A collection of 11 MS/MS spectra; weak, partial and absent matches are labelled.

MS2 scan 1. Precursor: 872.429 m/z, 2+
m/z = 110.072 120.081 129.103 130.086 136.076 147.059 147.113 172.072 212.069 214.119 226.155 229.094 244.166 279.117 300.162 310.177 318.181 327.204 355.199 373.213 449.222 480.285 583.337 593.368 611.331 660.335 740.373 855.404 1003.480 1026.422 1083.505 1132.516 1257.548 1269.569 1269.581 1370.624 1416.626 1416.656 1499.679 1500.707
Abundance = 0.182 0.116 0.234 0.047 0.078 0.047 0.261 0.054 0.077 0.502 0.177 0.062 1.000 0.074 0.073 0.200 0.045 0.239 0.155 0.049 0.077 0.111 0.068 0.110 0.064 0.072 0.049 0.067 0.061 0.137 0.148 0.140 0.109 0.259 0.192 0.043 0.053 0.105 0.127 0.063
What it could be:
1) VNLFHEDLDC[+71.0371]LEPK via the M+1 peak	90%
Precursor neutral mass: 1742.843 Da (M+1 peak)
Matched peaks:
immonium H	110.072
immonium F	120.081
y(1)-H2O	129.103
y(1)-NH3	130.086
y(1)	147.113
b(2)	214.119
y(2)-H2O	226.155
y(2)	244.166
b(3)-NH3	310.177
b(3)	327.204
y(3)-H2O	355.199
y(3)	373.213
a(5)	583.337
b(5)	611.331
y(5)	660.335
b(6)	740.373
b(7)	855.404
y(8)	1003.480
b(9)	1083.505
y(9)	1132.516
b(10)	1257.548
y(10)	1269.581
b(11)	1370.624
y(11)	1416.656
b(12)	1499.679

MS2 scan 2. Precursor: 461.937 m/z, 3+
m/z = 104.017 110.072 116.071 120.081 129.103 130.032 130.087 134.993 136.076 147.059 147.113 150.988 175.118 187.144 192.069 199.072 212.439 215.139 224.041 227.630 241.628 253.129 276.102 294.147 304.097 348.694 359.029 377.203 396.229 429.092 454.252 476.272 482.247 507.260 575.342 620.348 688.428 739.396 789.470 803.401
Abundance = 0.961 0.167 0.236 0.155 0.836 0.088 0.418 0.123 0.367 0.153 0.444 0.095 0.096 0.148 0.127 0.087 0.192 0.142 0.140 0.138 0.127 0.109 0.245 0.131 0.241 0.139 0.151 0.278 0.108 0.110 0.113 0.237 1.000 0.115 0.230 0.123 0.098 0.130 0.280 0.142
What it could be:
1) RTSHITIVVSE(+14.02)K	90%
Mods: methylation on E11
Theoretical neutral mass: 1382.7882 Da
Precursor neutral mass: 1382.789 Da
Order not shown by the fragments: R1-H4, S10-E11
Matched peaks:
immonium H	110.072
y(1)-H2O	129.103
y(1)-NH3	130.087
y(1)	147.113
b(4)^2	241.628
b(6)^2	348.694
y(3)	377.203
b(7)-H2O^2	396.229
a(4)	454.252
y(4)	476.272
b(4)	482.247
y(5)	575.342
y(6)	688.428
y(7)	789.470

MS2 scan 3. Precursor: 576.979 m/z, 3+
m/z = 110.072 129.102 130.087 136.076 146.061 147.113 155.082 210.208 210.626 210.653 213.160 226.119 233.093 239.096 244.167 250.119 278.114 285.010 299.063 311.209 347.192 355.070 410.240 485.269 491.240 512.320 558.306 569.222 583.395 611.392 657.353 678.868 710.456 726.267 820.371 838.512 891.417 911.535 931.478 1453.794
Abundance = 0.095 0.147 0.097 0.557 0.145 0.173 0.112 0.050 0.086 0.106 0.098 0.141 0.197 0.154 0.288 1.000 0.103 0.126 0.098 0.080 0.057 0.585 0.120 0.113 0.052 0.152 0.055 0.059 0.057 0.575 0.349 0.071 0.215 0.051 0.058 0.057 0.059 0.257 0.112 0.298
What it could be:
1) VRE(+14.02)LVVQAGNTGTQDK	20%
2) VR(+14.02)ELVVQAGNTGTQDK	20%
The site of the modification is ambiguous.
Precursor neutral mass: 1727.915 Da
Matched peaks (best match):
y(1)-H2O	129.102
y(1)-NH3	130.087
y(1)	147.113
y(4)	491.240
b(4)	512.320
a(5)	583.395
b(5)	611.392
b(6)	710.456
y(8)	820.371
b(7)	838.512
y(9)	891.417

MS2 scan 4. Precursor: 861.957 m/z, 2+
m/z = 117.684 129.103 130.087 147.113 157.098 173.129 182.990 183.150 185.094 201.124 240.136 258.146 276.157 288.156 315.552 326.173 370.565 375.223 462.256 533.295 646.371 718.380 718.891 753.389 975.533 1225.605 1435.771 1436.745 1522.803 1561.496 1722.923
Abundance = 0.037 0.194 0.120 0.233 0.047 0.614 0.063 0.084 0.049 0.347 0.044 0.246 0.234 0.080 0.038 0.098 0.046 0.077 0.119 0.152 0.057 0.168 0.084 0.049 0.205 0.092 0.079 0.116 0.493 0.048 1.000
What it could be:
1) TVSPLDIDTIIASVEK plus a sodium ion in place of a proton (+21.982 Da), site not determined	90%
Precursor neutral mass: 1721.899 Da
Matched peaks:
y(1)-H2O	129.103
y(1)-NH3	130.087
y(1)	147.113
int(SP-CO)	157.098
a(2)	173.129
int(SP)	185.094
b(2)	201.124
y(2)-H2O	258.146
y(2)	276.157
b(3)	288.156
y(3)	375.223
y(4)	462.256
y(5)	533.295
y(6)	646.371
y(13)^2	718.380
y(14)-NH3^2	753.389
y(9)	975.533
y(11)	1225.605
y(13)	1435.771
y(14)	1522.803
precursor	1722.923

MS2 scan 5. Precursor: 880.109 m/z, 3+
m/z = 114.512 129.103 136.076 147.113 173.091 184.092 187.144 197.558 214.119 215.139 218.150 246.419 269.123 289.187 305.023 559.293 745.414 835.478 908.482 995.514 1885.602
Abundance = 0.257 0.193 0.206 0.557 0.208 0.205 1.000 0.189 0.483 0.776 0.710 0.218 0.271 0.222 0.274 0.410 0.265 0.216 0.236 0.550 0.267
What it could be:
1) TLVNMPGNMLTATDLASYAEE(+14.02)LAAK	20%
2) TLVNMPGNMLTATDLASYAE(+14.02)ELAAK	20%
The site of the modification is ambiguous.
Precursor neutral mass: 2637.305 Da
Matched peaks (best match):
y(1)-H2O	129.103
immonium Y	136.076
y(1)	147.113
int(TA)	173.091
a(2)	187.144
int(VN)	214.119
b(2)	215.139
y(2)	218.150
int(PGN)	269.123
y(3)	289.187
b(5)	559.293
y(7)	745.414
y(8)	908.482
y(9)	995.514

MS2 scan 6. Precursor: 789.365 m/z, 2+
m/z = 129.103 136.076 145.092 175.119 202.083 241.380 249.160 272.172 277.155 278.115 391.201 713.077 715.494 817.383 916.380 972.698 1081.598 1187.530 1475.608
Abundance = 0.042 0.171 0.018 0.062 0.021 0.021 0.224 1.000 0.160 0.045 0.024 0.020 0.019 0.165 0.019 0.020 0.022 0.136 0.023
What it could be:
1) IYNPDGTPFEGDPR	90%
Mods: none
Theoretical neutral mass: 1576.7158 Da
Precursor neutral mass: 1576.715 Da
Order not shown by the fragments: I1-Y2, P4-T7, P8-D12
Matched peaks:
immonium Y	136.076
y(1)	175.119
a(2)	249.160
y(2)	272.172
b(2)	277.155
int(YN)	278.115
b(3)	391.201
y(7)	817.383
y(11)	1187.530

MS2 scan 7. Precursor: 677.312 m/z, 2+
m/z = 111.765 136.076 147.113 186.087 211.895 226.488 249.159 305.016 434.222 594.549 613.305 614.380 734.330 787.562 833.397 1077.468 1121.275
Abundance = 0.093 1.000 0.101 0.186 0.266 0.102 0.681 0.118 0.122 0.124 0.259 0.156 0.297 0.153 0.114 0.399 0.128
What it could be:
1) LYDEVNADESAK	90%
Mods: none
Theoretical neutral mass: 1352.6096 Da
Precursor neutral mass: 1352.609 Da
Order not shown by the fragments: L1-Y2, D3-E4, V5-N6, A7-D8, E9-A11
Matched peaks:
immonium Y	136.076
y(1)	147.113
int(NA)	186.087
a(2)	249.159
y(4)	434.222
b(6)	734.330
y(8)	833.397
y(10)	1077.468

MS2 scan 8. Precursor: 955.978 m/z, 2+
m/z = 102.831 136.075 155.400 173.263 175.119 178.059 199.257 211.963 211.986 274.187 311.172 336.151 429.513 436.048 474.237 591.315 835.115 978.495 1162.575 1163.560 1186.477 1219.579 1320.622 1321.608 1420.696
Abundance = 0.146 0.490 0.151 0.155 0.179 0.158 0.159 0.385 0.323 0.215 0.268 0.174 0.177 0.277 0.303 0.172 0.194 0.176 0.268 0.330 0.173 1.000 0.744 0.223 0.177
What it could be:
1) GVYTAVTGPSYETPAE(+14.02)VR	20%
2) GVYTAVTGPSYE(+14.02)TPAEVR	20%
The site of the modification is ambiguous.
Precursor neutral mass: 1909.941 Da
Matched peaks (best match):
immonium Y	136.075
y(1)	175.119
y(2)	274.187
b(5)-H2O	474.237
b(6)	591.315
y(8)	978.495
y(10)	1162.575
y(11)	1219.579
y(12)	1320.622

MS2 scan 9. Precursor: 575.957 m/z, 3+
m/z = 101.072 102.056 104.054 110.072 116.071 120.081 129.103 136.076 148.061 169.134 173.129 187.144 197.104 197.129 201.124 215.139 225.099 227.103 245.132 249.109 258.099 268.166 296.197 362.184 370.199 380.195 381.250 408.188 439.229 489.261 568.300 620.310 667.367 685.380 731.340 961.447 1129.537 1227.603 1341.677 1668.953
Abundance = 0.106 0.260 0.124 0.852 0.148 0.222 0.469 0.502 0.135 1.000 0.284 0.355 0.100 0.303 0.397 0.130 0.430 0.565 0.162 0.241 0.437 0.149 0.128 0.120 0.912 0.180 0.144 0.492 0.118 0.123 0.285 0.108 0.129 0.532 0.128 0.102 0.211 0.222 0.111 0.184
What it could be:
1) GHSILM(+15.99)IQ(+0.98)QDLYYK	25%
2) GHSILM(+15.99)IQQ(+0.98)DLYYK	20%
3) GHSILM(+15.99)IQQDLYYK via the M+1 peak	10%
4) LIVDLMYEEGLAGM(+15.99)R	5%
Precursor neutral mass: 1724.849 Da
Matched peaks (best match):
immonium Q	101.072
immonium M	104.054
immonium H	110.072
y(1)-H2O	129.103
immonium Y	136.076

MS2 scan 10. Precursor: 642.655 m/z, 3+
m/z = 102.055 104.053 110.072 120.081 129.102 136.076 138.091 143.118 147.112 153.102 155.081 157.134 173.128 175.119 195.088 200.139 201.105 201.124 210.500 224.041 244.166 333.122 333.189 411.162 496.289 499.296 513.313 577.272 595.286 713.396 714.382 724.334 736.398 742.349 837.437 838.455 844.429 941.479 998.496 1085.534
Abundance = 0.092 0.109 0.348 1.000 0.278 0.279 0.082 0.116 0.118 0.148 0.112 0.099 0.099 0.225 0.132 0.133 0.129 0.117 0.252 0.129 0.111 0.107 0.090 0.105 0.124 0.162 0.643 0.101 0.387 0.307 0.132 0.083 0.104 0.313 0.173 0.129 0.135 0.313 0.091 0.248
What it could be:
1) GHTDIAFVSGPMAE(+14.02)PINR	80%
Precursor neutral mass: 1924.943 Da
Matched peaks:
immonium M	104.053
immonium H	110.072
immonium F	120.081
int(GP)	155.081
y(1)	175.119
b(2)	195.088
b(4)	411.162
y(4)	499.296
b(6)-H2O	577.272
b(6)	595.286
y(6)	713.396
b(7)-H2O	724.334
b(7)	742.349
y(7)	844.429
y(8)	941.479
y(9)	998.496
y(10)	1085.534

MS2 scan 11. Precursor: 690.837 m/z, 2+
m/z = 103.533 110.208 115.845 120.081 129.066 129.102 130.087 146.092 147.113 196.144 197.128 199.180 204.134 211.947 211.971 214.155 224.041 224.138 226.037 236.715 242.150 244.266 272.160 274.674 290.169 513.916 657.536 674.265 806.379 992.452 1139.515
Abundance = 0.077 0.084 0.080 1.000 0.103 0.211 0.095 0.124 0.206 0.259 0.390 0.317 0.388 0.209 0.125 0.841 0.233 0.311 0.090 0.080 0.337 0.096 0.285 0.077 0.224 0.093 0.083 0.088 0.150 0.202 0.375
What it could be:
1) QLFGESEGKDE(+14.02)K	40%
Precursor neutral mass: 1379.659 Da
Matched peaks:
immonium F	120.081
y(1)-H2O	129.102
y(1)-NH3	130.087
y(1)	147.113
a(2)	214.155
b(2)-H2O	224.138
b(2)	242.150
y(2)-H2O	272.160
y(2)	290.169
y(7)	806.379
y(9)	992.452
y(10)	1139.515

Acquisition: The sample under study is from Bacillus subtilis subsp. subtilis str. 168. The enzyme used for digestion was trypsin. The peptides were measured on Q Exactive.